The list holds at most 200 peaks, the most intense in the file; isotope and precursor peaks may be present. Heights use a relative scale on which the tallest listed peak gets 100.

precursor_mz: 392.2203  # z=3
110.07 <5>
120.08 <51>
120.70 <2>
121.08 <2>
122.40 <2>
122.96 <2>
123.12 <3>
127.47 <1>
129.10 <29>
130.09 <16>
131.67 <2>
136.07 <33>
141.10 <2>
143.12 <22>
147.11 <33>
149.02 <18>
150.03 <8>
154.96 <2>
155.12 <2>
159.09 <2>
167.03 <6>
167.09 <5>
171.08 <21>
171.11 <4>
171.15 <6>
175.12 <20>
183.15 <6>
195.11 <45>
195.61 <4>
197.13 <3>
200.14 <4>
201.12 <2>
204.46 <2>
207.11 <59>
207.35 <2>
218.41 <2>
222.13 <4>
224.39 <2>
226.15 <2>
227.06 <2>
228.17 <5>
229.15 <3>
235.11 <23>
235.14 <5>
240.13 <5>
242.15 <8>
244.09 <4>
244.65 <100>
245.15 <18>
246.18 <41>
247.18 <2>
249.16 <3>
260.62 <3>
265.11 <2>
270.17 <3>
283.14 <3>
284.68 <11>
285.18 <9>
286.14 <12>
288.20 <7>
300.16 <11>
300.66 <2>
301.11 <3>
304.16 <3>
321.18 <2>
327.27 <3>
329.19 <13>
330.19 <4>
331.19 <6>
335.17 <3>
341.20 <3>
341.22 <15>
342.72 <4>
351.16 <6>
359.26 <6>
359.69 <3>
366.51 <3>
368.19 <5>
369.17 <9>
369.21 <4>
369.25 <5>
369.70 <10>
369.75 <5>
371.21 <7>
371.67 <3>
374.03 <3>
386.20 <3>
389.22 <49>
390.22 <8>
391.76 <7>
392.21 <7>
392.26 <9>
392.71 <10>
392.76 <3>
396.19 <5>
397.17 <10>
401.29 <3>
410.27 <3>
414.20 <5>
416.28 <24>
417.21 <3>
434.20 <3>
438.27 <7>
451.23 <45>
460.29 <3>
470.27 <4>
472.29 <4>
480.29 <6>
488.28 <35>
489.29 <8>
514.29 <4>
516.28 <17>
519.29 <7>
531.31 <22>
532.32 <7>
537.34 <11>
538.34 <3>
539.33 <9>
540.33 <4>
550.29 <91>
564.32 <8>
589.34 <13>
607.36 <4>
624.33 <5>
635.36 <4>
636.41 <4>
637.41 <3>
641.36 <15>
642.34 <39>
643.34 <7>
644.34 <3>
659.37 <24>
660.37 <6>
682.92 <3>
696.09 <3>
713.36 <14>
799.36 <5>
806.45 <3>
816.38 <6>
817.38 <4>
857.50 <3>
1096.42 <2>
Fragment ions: 147.11 = y1 +K, 246.18 = y2 +V, 359.26 = y3 +L, 531.31 = y4 +D[+57.0215], 644.34 = b6, 816.38 = b7 +D[+57.0215], 129.10 = y1-H2O, 130.09 = y1-NH3, 228.17 = y2-H2O, 229.15 = y2-NH3, 799.36 = b7-NH3, 335.17 = a3, 136.07 = Y immonium, 247.18 = y2 M+1, 532.32 = y4 M+1, 817.38 = b7 M+1
Proposed sequence: AQYPIAD[+57.0215]LVK [0.75]; else none of these [0.25]

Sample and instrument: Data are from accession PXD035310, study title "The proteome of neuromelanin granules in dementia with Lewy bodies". Organism: Homo sapiens. Peptides were produced with trypsin as the protease. MS2 spectra: HCD, acquired on Orbitrap Fusion Lumos.